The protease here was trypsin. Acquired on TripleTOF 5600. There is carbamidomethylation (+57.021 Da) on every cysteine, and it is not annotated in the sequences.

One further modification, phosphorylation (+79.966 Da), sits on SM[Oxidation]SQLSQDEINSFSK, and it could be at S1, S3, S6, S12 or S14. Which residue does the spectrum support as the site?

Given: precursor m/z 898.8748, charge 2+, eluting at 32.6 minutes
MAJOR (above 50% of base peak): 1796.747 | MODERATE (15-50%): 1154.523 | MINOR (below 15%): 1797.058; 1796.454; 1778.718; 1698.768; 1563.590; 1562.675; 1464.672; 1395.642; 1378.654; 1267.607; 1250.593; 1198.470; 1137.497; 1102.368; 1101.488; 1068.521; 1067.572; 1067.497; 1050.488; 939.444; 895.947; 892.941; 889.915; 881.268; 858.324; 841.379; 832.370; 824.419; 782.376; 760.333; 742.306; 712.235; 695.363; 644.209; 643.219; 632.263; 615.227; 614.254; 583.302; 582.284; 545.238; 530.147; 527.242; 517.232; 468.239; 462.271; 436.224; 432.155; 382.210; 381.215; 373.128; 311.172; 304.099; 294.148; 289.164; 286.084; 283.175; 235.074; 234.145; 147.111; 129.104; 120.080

A modification at S3 accounts for b2+ at 235.074 and y13+ at 1562.675, whereas one at S1 does not. When tested against b5+ at 643.219, y10+ at 1154.523 and y11+ at 1267.607, the placement at S3 holds and the placement at S6 does not. The observation of y5+ at 582.284, y9+ at 1067.497 and y10+ at 1154.523 is consistent with S3 and inconsistent with S12. The peptide is SM[Oxidation]S[Phospho]QLSQDEINSFSK; the site is S3.

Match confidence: confident
Fragment assignments:
immonium F: 120.08
y1+: 147.11
y2+: 234.15
b2+: 235.07
b3-H3PO4+: 304.10
y3+: 381.22
b4-H3PO4+: 432.16
y4+: 468.24
b5-H3PO4+: 545.24
y5+: 582.28
b6-H3PO4+: 632.26
b5+: 643.22
y6+: 695.36
b6-H2O+: 712.24
b7-H3PO4+: 760.33
y7+: 824.42
y8+: 939.44
y9-NH3+: 1050.49
y9+: 1067.50
b9+: 1102.37
y10-NH3+: 1137.50
y10+: 1154.52
y11-NH3+: 1250.59
y11+: 1267.61
y12-NH3+: 1378.65
y13-H3PO4+: 1464.67
y13+: 1562.68
b13+: 1563.59